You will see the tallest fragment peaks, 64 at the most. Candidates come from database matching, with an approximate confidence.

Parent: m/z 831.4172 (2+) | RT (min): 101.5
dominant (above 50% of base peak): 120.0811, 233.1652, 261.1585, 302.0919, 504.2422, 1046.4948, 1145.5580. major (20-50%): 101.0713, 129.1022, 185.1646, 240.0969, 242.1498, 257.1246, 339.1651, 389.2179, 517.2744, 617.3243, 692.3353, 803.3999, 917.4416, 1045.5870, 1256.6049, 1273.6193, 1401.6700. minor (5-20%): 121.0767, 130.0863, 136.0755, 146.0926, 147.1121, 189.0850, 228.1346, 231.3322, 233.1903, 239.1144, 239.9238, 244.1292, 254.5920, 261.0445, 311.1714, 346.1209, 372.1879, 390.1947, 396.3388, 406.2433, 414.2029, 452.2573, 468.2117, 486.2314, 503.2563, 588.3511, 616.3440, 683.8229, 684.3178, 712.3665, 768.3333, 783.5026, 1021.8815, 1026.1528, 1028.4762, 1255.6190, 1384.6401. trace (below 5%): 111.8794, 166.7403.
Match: FLQQVENWINENK, probability 0.99
PTMs: none | Chemical formula: C75H112N20O23 | Calculated mass: 1660.8209 Da | Cleavages seen: 11 of 12 | Source protein: SAM-dependent methyltransferase (BSQ49_08265, A0A3Q8CKK2) | Position in protein: 323-335 | Precursor neutral mass: 1660.820 Da | Residues whose order the peaks leave open: F1-L2
Explained peaks: y1 = 147.11 | y3 = 390.19 | y4 = 504.24 | y5 = 617.32 | y6 = 803.40 | y7 = 917.44 | y8 = 1046.49 | y9 = 1145.56 | y10 = 1273.62 | b2 = 261.16 | b3 = 389.22 | b4 = 517.27 | b5 = 616.34 | b11 = 1401.67 | y1-H2O = 129.10 | y1-NH3 = 130.09 | y2-NH3 = 244.13 | y4-H2O = 486.23 | y10-NH3 = 1256.60 | y11-H2O²⁺ = 692.34 | b3-NH3 = 372.19 | b8-NH3 = 1028.48 | b10-NH3 = 1255.62 | b11-NH3 = 1384.64 | a2 = 233.17 | a5 = 588.35 | QV internal = 228.13 | LQ internal = 242.15 | QQ internal = 257.12 | imm Q = 101.07 | imm F = 120.08

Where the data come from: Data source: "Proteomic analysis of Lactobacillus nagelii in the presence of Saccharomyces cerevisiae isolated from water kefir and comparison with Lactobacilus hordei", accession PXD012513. Sample conditions: organism: Liquorilactobacillus hordei; strain: TMW 1.1822; material: whole culture cells; treatment: none (single culture); time: 10 hour; medium: water kefir medium. The proteins underwent trypsin digestion. Spectra were recorded on Q Exactive HF using HCD fragmentation.